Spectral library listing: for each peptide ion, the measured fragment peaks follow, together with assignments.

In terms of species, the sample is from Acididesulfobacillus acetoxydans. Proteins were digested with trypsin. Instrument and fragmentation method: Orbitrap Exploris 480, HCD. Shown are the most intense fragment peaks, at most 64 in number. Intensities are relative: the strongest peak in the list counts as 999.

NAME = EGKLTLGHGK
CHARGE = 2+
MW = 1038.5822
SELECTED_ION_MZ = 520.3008
"Product m/z","abundance","Annotation"
"101.072","64",""
"104.054","31",""
"110.072","326","H immonium"
"129.103","999","y1-H2O"
"130.087","126","y1-NH3"
"136.077","101",""
"147.114","203","y1"
"186.125","113","y2-H2O"
"195.090","52","int GH"
"204.135","143","y2"
"240.136","57",""
"251.104","207",""
"258.147","46",""
"260.146","33",""
"275.174","35",""
"292.133","45",""
"297.157","58","b3-H2O"
"301.132","46",""
"324.133","37",""
"341.195","49","y3"
"363.179","41",""
"369.152","38",""
"372.673","98",""
"381.184","443",""
"382.248","36",""
"392.230","45",""
"398.148","70",""
"398.217","119","y4"
"409.223","30","int TLGH"
"410.242","137","b4-H2O"
"416.159","177",""
"427.271","57","y8++"
"428.252","74","b4"
"438.239","78","b9-H2O++"
"446.775","34","y9-H2O++"
"454.731","59",""
"455.782","84","y9++"
"462.716","98",""
"467.711","34",""
"473.182","32",""
"487.196","63",""
"493.283","59",""
"502.292","139",""
"503.217","33",""
"511.298","720","y5"
"511.719","49",""
"594.336","43","y6-H2O"
"602.222","174",""
"607.278","37",""
"612.349","384","y6"
"615.254","67",""
"624.299","317",""
"707.427","56","y7-H2O"
"716.360","133",""
"725.434","290","y7"
"737.292","46",""
"761.364","167",""
"765.288","139",""
"780.361","184",""
"782.308","55",""
"818.452","47","b8-H2O"
"836.460","31","b8"
"893.339","37",""
"894.341","39",""
How sure: 99%

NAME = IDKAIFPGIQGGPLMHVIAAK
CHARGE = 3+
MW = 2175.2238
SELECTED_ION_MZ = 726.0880
"Product m/z","abundance","Annotation"
"101.071","261","Q immonium"
"110.072","119","H immonium"
"120.081","127","F immonium"
"129.103","666","y1-H2O"
"130.087","94","y1-NH3"
"147.114","186","y1"
"155.082","89","int PG"
"185.130","86","int AI"
"201.125","59","a2"
"218.152","142","y2"
"226.120","87",""
"240.172","66",""
"244.130","153","int DK"
"268.167","109","int PGI"
"289.189","280","y3"
"343.164","62",""
"357.217","117","b3"
"387.243","70",""
"396.225","195","int PGIQ"
"402.272","165","y4"
"410.243","200","b4-H2O"
"428.253","434","b4"
"456.248","73",""
"460.295","82","int KAIF"
"490.296","240","y9++"
"501.343","125","y5"
"513.342","60","a5"
"518.803","150","y10++"
"541.338","325","b5"
"544.293","86",""
"547.315","164","y11++"
"575.324","157",""
"602.340","141",""
"602.834","275","y12-NH3++"
"611.348","80","y12++"
"636.352","78",""
"638.403","283","y6"
"650.051","82","y19+++"
"660.409","71","a6"
"688.405","354","b6"
"692.363","91",""
"696.402","99","y14++"
"720.408","72","p-NH3+++"
"736.416","93","y15-NH3++"
"736.918","96","y15-NH3++ iso1"
"744.927","999","y15++"
"769.448","201","y7"
"805.446","67",""
"810.446","68",""
"818.461","448","y16++"
"818.961","507","y16++ iso1"
"842.483","477","b8"
"876.475","67",""
"910.525","59","y18++"
"927.564","62",""
"947.522","67",""
"955.563","262","b9"
"979.583","304","y9"
"988.511","70",""
"1036.610","211","y10"
"1093.625","616","y11"
"1204.660","203","y12-NH3"
"1221.690","217","y12"
"1488.843","117","y15"
How sure: 99%